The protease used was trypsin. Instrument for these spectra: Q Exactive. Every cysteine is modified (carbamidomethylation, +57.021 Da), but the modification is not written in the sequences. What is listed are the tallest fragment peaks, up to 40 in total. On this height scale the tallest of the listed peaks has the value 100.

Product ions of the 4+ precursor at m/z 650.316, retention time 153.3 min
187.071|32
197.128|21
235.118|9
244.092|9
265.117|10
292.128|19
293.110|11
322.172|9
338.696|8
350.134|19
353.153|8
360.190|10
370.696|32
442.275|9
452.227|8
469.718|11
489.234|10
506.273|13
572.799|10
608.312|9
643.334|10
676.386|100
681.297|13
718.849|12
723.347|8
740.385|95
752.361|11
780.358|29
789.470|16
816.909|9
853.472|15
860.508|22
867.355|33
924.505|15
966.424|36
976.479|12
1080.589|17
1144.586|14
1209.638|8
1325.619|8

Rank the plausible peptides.
DAGDGVTHNVPVYEGYALPHAIM[+15.9949]R, probability 99%

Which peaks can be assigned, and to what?
676.386 y6-CH4SO+
740.385 y6+
966.424 b10+
867.355 b9+
187.071 b2+
370.696 y6++
860.508 y8-CH4SO+
197.128 int(VP)
292.128 int(GYA)
350.134 int(YEG)
1080.589 y10-CH4SO+
789.470 y7-CH4SO+
853.472 y7+
924.505 y8+
1144.586 y10+
506.273 y4+
718.849 y12++
293.110 int(YE)
572.799 y10++
489.234 int(PVYE)
265.117 int(YE-CO)
643.334 y5+
360.190 int(PVY)
442.275 y4-CH4SO+
322.172 y5++
235.118 int(PH)
244.092 b3+
816.909 y14++
1209.638 y11-CH4SO+
353.153 int(THN)
338.696 y6-CH4SO++
452.227 int(VTHN)
1325.619 b13+

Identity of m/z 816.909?
At m/z 816.909: y14++, corresponding to the last 14 residues (PVYEGYALPHAIMR), charge 2+.

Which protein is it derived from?
Actin alpha cardiac muscle 1a (actc1a, F1RCB6), residues 156 to 179; it is shared, with other genes numbering 2.

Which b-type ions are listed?
b2, b3, b9, b10 and b13.

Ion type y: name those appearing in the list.
y4, y5, y6, y7, y8, y10, y12 and y14.